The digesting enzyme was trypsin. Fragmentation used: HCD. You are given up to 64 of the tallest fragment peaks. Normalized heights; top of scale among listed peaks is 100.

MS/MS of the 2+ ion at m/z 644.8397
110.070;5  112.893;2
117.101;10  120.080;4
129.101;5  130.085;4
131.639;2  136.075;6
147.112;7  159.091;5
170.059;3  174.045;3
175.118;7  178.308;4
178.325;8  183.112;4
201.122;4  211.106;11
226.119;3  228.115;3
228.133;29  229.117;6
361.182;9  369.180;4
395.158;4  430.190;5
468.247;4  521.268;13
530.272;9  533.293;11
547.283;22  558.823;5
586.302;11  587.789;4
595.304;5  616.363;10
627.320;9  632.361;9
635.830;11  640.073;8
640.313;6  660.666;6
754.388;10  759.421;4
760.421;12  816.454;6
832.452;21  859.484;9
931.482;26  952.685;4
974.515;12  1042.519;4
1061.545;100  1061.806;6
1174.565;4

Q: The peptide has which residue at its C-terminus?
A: Lysine, i.e. K.

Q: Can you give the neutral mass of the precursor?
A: 1287.665 Da, from (m/z − 1.00728) × 2.

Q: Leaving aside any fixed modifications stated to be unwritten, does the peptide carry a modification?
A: None.

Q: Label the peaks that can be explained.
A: 147.112 -> y1; 533.293 -> y5; 632.361 -> y6; 760.421 -> y7; 859.484 -> y8; 974.515 -> y9; 1061.545 -> y10; 595.304 -> y11^2+; 228.133 -> b2; 430.190 -> b4; 129.101 -> y1-H2O; 130.085 -> y1-NH3; 586.302 -> y11-H2O^2+; 211.106 -> b2-NH3; 635.830 -> prec-H2O^2+

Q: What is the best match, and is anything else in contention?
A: VQSDVQVSDAIK (99%)
Probably co-isolated: LDQDGLVSVGER [z=2] - 175.118 -> y1; 229.117 -> b2; 361.182 -> y3; 547.283 -> y5; 816.454 -> y8; 931.482 -> y9; 1174.565 -> y11